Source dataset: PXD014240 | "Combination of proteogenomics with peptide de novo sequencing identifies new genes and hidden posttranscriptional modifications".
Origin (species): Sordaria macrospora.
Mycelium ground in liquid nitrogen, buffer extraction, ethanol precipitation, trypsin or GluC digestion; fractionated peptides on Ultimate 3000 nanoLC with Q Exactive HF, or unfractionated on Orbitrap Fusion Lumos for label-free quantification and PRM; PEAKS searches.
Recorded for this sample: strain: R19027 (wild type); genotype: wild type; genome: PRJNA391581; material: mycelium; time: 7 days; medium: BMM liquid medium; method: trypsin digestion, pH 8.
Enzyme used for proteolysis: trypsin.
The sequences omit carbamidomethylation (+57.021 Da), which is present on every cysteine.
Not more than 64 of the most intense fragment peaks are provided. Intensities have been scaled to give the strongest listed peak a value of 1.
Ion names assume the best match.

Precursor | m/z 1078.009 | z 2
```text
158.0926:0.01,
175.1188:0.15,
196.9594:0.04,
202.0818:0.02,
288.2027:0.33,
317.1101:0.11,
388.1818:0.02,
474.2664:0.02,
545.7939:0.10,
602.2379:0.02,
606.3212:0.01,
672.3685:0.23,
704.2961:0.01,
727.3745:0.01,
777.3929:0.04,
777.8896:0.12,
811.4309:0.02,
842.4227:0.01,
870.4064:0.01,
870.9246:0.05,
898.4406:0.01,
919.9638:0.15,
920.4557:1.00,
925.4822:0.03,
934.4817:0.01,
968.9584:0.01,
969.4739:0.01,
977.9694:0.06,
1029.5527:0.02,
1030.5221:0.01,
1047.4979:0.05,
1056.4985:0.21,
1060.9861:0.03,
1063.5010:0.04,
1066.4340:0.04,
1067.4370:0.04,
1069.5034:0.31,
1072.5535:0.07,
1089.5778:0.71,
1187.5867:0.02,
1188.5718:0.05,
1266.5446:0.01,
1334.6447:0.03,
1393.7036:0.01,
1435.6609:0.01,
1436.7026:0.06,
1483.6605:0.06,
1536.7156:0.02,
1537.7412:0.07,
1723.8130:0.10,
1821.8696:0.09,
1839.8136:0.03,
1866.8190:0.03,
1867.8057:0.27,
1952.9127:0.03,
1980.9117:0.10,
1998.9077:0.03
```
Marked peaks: 175.1188 y1 +R, 288.2027 y2 +L, 474.2664 y4 +GE, 672.3685 y6 +PT, 1089.5778 y9 +FNR, 777.3929 y13(2+), 919.9638 y16(2+) +VGE, 202.0818 b2 +SN, 317.1101 b3 +D, 602.2379 b6 +VGE, 1066.4340 b10, 1483.6605 b13 +FNR, 1867.8057 b17, 1980.9117 b18 +L, 158.0926 y1-NH3, 811.4309 y7-NH3, 925.4822 y8-NH3, 1072.5535 y9-NH3, 1187.5867 y10-NH3, 1334.6447 y11-NH3, 1821.8696 y16-NH3, 968.9584 y17-NH3(2+), 1839.8136 a17, 1069.5034 precursor-NH3(2+), 1067.4370 b10 iso1
Sequence: SNDVGETTFDFNRPTGELR, probability 99%
Mods: none
Elemental formula: C91H139N27O34
Calculated monoisotopic mass: 2153.9978 Da
Backbone bonds with an ion: 8 of 18
From protein: AA1-like domain-containing protein (SMACR_02739, A0A8S9A2D0)
Observed mass: 2154.003 Da
Order taken from the database: S1-N2, V4-E6, T7-D10, F11-R13, P14-T15, G16-E17